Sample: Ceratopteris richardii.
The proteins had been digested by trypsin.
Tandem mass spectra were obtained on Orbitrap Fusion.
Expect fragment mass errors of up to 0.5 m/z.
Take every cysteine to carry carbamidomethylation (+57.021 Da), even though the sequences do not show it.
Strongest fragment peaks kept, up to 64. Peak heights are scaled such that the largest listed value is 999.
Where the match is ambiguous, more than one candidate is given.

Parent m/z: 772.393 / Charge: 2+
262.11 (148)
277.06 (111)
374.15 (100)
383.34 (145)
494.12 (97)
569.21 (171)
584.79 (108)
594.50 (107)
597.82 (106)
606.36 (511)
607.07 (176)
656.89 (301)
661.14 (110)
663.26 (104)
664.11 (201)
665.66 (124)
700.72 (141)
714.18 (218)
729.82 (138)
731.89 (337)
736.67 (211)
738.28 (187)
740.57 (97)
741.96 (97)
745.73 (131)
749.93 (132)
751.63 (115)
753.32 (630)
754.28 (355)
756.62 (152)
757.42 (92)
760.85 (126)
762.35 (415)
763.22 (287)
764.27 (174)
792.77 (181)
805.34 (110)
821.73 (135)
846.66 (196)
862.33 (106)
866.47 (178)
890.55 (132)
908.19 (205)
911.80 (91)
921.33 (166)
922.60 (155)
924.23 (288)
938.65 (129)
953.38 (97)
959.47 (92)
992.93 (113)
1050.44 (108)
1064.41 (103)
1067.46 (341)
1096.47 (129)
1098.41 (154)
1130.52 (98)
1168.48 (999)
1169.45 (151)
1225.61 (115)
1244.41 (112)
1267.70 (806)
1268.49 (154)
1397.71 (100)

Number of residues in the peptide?
13 amino acid residues.

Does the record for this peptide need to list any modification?
None.

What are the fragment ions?
mz,ion
262.11,y2 +DK
606.36,y5 +SAW
753.32,y6 +F
866.47,y7 +L
953.38,y8 +S
1067.46,y9 +N
1168.48,y10 +T
584.79,y10^2
1267.70,y11 +V
277.06,b2 +LY
938.65,b8
1096.47,b10 +SA
1397.71,b12 +WD
1050.44,y9-NH3
754.28,y6+i
1169.45,y10+i

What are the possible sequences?
LYVTNSLFSAWDK (99%)

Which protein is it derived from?
Selenium-binding protein (KP509_12G045500, A0A8T2TIN7), residues 32 to 44.